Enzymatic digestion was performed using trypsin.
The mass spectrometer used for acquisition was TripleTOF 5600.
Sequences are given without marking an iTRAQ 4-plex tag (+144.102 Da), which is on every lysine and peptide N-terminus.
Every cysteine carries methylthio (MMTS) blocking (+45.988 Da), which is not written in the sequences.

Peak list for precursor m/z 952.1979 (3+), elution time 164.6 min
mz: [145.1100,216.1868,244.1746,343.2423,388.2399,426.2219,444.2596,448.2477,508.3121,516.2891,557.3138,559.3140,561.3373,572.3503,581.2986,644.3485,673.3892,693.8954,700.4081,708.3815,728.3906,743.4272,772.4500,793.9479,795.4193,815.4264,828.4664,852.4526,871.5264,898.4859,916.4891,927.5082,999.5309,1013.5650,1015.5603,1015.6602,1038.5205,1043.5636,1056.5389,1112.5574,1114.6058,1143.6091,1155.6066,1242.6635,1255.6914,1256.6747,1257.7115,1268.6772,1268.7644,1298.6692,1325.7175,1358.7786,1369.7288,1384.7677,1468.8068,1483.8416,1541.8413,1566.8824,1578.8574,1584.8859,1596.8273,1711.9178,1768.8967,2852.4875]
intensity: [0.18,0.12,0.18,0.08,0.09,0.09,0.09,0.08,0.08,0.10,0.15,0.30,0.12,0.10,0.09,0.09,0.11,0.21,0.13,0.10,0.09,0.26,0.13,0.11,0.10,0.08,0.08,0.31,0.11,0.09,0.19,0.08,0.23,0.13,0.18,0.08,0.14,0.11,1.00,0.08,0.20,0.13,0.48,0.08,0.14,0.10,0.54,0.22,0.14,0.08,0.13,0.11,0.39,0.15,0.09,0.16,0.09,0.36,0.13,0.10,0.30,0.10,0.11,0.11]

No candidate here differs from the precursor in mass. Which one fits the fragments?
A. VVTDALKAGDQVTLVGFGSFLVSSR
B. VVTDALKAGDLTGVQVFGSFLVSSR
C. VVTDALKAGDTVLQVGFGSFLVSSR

A, peptide VVTDALKAGDQVTLVGFGSFLVSSR.

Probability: 99%
Marked peaks:
1056.5389,y10
1155.6066,y11
1369.7288,y13
852.4526,y8
559.3140,b4
743.4272,b6
999.5309,y9
1268.6772,y12
693.8954,b11^2
244.1746,b1
145.1100,intact tag
1038.5205,y10-H2O
1578.8574,y15-H2O
561.3373,y5
216.1868,a1
1768.8967,y17
793.9479,b13^2
1711.9178,y16
572.3503,b9^2
516.2891,int KAGD
795.4193,y7
1256.6747,y23^2
1468.8068,y14
508.3121,b7^2
343.2423,b2
448.2477,y4